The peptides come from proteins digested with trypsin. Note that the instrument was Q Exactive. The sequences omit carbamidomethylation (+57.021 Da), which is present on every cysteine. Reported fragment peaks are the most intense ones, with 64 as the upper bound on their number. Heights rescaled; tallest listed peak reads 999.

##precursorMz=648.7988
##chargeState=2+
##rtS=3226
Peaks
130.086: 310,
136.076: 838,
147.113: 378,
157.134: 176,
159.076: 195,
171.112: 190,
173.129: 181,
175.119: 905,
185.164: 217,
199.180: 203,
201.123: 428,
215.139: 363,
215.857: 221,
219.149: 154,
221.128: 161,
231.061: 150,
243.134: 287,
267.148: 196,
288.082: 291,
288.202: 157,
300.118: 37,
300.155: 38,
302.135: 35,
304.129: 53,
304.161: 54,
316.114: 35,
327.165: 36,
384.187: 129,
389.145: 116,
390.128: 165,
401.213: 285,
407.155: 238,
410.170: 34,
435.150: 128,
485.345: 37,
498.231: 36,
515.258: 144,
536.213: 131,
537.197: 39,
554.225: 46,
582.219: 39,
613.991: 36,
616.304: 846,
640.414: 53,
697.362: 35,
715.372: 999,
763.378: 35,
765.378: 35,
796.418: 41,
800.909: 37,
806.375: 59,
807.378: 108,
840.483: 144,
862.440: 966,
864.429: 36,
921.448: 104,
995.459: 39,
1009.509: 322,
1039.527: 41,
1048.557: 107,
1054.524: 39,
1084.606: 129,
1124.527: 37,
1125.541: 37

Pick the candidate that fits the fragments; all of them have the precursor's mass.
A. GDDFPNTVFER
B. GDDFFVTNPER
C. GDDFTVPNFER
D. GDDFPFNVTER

Option B.

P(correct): 99%
Ion assignments: 173.129: int. VT-CO; 175.119: y1; 201.123: int. VT; 231.061: int. DD; 288.082: b3; 304.161: y2; 384.187: y3-NH3; 401.213: y3; 407.155: a4; 410.170: int. DFF; 435.150: b4; 498.231: y4-NH3; 515.258: y4; 554.225: a5; 582.219: b5; 616.304: y5; 697.362: y6-H2O; 715.372: y6; 862.440: y7; 1009.509: y8; 1124.527: y9